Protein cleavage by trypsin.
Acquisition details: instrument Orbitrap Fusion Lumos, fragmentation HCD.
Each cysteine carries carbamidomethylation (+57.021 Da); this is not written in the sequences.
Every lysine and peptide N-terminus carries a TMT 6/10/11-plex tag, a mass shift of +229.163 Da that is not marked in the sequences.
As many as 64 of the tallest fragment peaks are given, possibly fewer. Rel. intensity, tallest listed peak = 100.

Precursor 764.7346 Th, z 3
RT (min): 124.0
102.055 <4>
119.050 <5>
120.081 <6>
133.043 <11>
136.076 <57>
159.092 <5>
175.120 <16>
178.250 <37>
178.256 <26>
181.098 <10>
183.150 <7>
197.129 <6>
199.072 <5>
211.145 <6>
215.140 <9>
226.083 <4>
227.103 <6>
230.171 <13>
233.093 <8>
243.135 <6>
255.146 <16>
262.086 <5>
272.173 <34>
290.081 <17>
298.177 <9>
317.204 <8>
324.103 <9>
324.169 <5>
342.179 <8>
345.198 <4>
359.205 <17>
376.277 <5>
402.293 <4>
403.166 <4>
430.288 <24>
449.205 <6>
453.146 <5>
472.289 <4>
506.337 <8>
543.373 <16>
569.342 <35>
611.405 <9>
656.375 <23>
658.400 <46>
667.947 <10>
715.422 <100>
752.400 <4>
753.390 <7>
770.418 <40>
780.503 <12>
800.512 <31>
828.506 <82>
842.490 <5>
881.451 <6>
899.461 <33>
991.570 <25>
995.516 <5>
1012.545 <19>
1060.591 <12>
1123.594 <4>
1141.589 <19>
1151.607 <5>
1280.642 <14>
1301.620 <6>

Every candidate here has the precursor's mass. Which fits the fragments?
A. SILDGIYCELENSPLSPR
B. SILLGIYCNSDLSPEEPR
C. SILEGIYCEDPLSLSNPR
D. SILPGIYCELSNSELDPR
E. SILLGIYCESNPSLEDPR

Best fit: A
Ion types: b and y; matched: 20 for A, 5 for B, 5 for C, 5 for D and 5 for E.

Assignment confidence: 99%
Marked peaks: 715.422 (b5) | 828.506 (b6) | 136.076 (Imm-Y) | 658.400 (b4) | 770.418 (y7) | 569.342 (y5) | 272.173 (y2) | 899.461 (y8) | 800.512 (a6) | 991.570 (b7) | 430.288 (b2) | 656.375 (y6) | 1141.589 (y10) | 1012.545 (y9) | 359.205 (y3) | 290.081 (internal CE) | 175.120 (y1) | 255.146 (y2-NH3) | 543.373 (b3) | 1280.642 (b9) | 230.171 (whole tag) | 133.043 (Imm-C(cam)) | 215.140 (internal EL-CO) | 298.177 (internal SPL) | 324.103 (internal YC) | 342.179 (y3-NH3) | 317.204 (b1) | 753.390 (y7-NH3) | 183.150 (internal PL-CO) | 449.205 (internal DGIY) | 1301.620 (y11) | 211.145 (internal PL) | 881.451 (y8-H2O) | 243.135 (internal EL) | 1151.607 (b8) | 262.086 (internal CE-CO) | 453.146 (internal YCE) | 995.516 (y9-NH3) | 472.289 (y4) | 403.166 (internal CEL) | 402.293 (a2) | 102.055 (Imm-E)